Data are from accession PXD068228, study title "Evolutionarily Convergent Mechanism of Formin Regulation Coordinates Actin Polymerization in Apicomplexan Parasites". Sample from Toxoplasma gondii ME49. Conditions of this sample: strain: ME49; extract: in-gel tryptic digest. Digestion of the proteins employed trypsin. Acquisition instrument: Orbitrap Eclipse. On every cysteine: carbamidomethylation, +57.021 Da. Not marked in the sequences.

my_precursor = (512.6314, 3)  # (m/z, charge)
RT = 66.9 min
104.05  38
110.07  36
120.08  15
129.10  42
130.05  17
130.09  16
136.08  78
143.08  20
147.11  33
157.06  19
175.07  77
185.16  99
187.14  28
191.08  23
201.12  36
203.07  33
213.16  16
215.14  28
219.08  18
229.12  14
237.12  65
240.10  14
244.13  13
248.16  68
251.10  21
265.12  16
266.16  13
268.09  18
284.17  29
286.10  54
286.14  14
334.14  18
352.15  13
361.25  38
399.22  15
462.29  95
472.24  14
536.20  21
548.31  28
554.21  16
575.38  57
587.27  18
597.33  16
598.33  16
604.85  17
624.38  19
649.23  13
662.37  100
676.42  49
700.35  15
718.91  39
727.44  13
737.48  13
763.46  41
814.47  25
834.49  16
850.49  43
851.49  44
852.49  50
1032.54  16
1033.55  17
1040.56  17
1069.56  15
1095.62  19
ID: VIDIDKDILNIHK
Assignment confidence: 99%
Mods: none; Monoisotopic mass: 1534.8719 Da; Cleavages seen: 9 of 12; Protein match: SnoRNA binding domain-containing protein (TGME49_244100, A0A125YM09); Neutral mass: 1534.872 Da; Order taken from the database: D5-K6, L9-I11
Peak assignments: 147.11 is y1; 284.17 is y2; 624.38 is y5; 737.48 is y6; 852.49 is y7; 1095.62 is y9; 548.31 is y9++; 604.85 is y10++; 662.37 is y11++; 718.91 is y12++; 213.16 is b2; 129.10 is y1-H2O; 130.09 is y1-NH3; 266.16 is y2-H2O; 834.49 is y7-H2O; 185.16 is a2; 472.24 is internal DIDK; 110.07 is H immonium